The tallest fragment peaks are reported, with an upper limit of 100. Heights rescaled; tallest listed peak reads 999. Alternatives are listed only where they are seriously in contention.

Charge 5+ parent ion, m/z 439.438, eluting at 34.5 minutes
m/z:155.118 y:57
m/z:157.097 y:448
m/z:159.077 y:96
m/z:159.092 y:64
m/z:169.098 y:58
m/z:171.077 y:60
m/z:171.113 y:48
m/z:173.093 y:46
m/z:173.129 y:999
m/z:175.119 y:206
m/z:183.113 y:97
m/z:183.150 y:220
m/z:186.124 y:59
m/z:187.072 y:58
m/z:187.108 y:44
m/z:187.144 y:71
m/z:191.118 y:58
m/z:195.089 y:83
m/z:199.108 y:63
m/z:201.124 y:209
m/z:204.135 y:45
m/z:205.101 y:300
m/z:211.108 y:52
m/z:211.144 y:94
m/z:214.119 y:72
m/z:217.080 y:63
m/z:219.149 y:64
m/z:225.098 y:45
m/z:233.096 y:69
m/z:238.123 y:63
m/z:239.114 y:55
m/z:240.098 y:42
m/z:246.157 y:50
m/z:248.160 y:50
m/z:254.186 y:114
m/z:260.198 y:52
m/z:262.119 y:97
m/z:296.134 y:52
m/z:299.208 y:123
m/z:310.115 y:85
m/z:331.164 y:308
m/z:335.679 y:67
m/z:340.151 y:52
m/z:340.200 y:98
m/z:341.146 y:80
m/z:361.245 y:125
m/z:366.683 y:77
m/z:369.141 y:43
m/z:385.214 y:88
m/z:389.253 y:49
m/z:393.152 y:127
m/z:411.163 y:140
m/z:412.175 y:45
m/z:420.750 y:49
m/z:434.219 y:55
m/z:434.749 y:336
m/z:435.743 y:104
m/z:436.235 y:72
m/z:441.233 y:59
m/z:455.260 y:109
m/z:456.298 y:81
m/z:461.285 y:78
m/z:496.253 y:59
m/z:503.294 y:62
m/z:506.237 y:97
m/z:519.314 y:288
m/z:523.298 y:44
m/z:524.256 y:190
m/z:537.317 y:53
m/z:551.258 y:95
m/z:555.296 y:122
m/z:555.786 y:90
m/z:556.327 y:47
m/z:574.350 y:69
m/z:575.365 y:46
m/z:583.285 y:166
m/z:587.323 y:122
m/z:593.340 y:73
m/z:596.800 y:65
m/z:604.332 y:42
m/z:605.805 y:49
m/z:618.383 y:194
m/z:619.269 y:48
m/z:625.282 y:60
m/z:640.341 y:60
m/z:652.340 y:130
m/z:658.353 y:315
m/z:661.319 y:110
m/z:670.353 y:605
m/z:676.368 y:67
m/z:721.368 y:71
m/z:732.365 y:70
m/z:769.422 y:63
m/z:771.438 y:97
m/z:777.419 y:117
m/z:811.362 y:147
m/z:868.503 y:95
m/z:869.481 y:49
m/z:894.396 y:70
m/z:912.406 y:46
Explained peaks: 260.198 [y2], 361.245 [y3], 670.353 [y6], 335.679 [y6(2+)], 769.422 [y7], 385.214 [y7(2+)], 171.113 [b1], 299.208 [b2], 605.805 [b11(2+)], 537.317 [y5-18], 652.340 [y6-18], 596.800 [b11-18(2+)]
Likeliest peptide: (+57.02)-LKAEVSHTADTITVDGHTIK
Estimated probability: 25%
Alternative assignments: LK(+57.02)AEVSHTADTITVDGHTIK [15%]

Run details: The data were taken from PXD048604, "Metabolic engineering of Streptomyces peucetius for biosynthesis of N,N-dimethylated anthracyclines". The sample derives from Streptomyces peucetius subsp. caesius. Enzyme: trypsin. Recorded with HCD fragmentation (instrument: Q Exactive HF).